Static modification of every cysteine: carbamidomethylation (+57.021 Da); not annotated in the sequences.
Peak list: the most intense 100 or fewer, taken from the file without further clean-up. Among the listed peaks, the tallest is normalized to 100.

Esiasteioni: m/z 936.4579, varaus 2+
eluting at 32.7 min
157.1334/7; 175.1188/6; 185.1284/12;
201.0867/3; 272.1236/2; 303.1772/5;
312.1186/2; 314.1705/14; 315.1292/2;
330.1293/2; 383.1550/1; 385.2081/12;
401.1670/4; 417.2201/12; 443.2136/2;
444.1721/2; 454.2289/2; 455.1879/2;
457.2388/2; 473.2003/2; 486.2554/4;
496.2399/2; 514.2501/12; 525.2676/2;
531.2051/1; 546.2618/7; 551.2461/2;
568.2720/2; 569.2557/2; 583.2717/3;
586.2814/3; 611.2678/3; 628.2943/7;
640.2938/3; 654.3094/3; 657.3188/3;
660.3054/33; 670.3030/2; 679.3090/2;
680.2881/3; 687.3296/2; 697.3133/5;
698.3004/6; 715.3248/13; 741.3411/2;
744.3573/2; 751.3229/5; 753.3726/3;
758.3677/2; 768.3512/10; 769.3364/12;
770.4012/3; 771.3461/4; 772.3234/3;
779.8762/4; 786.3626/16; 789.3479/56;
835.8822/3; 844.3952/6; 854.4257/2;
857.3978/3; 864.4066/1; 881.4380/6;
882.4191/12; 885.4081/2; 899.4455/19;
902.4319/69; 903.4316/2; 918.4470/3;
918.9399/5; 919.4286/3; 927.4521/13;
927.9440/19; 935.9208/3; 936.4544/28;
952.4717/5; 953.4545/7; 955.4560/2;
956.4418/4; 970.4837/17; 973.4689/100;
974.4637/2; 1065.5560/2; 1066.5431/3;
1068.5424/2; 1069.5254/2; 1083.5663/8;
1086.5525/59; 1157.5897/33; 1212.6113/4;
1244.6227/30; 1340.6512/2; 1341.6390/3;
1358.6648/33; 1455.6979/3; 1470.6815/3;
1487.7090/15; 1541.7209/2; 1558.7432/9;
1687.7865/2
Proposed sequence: ALEAENSALALENENQR [0.99]
Modifications: none
Formula: C76H126N24O31
Neutral mass: 1870.901 Da
Order not shown by the fragments: A1-L2
Matched peaks: 157.1334 a2+, 175.1188 y1+, 185.1284 b2+, 201.0867 internal EA, 303.1772 y2+, 312.1186 internal EAE-H2O, 314.1705 b3+, 315.1292 internal AEN, 330.1293 internal EAE, 385.2081 b4+, 417.2201 y3+, 443.2136 internal LEAE, 444.1721 internal EAEN, 486.2554 a5+, 496.2399 b5-H2O+, 514.2501 b5+, 546.2618 y4+, 611.2678 b6-NH3+, 628.2943 b6+, 660.3054 y5+, 687.3296 a7+, 697.3133 b7-H2O+, 698.3004 b7-NH3+, 715.3248 b7+, 744.3573 y13++, 758.3677 a8+, 768.3512 b8-H2O+, 769.3364 b8-NH3+, 772.3234 y6-NH3+, 779.8762 y14++, 786.3626 b8+, 789.3479 y6+, 835.8822 y15-NH3++, 844.3952 y15++, 881.4380 b9-H2O+, 882.4191 b9-NH3+, 885.4081 y7-NH3+, 899.4455 b9+, 902.4319 y7+, 903.4316 y7+ iso1, 927.4521 parent-H2O++, 927.9440 parent-NH3++, 936.4544 parent++, 952.4717 b10-H2O+, 953.4545 b10-NH3+, 955.4560 y8-H2O+, 956.4418 y8-NH3+, 970.4837 b10+, 973.4689 y8+, 974.4637 y8+ iso1, 1065.5560 b11-H2O+, 1066.5431 b11-NH3+, 1068.5424 y9-H2O+, 1069.5254 y9-NH3+, 1083.5663 b11+, 1086.5525 y9+, 1157.5897 y10+, 1212.6113 b12+, 1244.6227 y11+, 1340.6512 y12-H2O+, 1341.6390 y12-NH3+, 1358.6648 y12+, 1455.6979 b14+, 1470.6815 y13-NH3+, 1487.7090 y13+, 1541.7209 y14-NH3+, 1558.7432 y14+, 1687.7865 y15+

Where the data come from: Sample conditions: run type: standard. Peptides were fragmented with HCD. Sample: chemically synthesised peptides.